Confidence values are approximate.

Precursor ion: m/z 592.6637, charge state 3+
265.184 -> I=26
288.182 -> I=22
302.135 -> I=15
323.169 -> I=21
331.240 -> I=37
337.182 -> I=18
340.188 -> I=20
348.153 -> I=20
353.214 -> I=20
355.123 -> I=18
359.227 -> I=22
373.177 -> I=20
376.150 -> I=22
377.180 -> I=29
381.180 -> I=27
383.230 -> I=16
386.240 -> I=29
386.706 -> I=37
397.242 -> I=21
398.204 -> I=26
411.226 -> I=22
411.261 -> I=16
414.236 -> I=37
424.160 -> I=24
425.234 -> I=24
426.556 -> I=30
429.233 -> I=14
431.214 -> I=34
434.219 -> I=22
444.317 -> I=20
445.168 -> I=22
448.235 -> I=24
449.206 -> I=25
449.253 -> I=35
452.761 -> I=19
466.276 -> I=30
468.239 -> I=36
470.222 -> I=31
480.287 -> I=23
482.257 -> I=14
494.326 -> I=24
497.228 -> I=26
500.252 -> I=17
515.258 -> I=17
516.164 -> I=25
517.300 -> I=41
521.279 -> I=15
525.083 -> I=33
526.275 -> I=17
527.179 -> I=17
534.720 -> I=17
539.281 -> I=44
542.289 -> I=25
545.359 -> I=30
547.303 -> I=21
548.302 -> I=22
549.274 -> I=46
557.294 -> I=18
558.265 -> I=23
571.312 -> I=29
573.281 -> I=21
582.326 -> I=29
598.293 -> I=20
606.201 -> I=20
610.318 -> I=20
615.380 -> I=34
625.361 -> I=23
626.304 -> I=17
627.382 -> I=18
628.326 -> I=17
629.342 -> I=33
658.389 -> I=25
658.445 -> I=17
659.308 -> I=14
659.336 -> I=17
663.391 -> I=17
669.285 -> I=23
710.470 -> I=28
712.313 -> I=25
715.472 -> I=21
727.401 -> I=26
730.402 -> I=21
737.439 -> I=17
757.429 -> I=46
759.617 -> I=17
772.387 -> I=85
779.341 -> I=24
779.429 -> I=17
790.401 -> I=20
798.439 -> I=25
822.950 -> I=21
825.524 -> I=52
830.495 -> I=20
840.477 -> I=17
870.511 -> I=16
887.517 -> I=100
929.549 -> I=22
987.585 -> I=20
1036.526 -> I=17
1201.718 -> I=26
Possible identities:
1. IDLSM(+15.99)LTVGDGLTLAIK: 0.99
Molecular formula: C78H138N18O26S; Calculated mass: 1774.9750 Da; Explained intensity: 16%; Bond coverage: 8 of 16; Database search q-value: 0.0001; Observed mass: 1774.969 Da; Order not fixed by the main ion series: I1-S4, M5-T7, L14-K17
Annotated peaks: b4-H2O = 411.226 | b4 = 429.233 | y4 = 444.317 | y5 = 545.359 | b5-H2O = 558.265 | y6 = 658.445 | y7 = 715.472 | b7-H2O = 772.387 | b7 = 790.401 | y16-H2O++ = 822.950 | y8 = 830.495 | y9 = 887.517

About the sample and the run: The digestion used trypsin. The instrument was timsTOF Pro.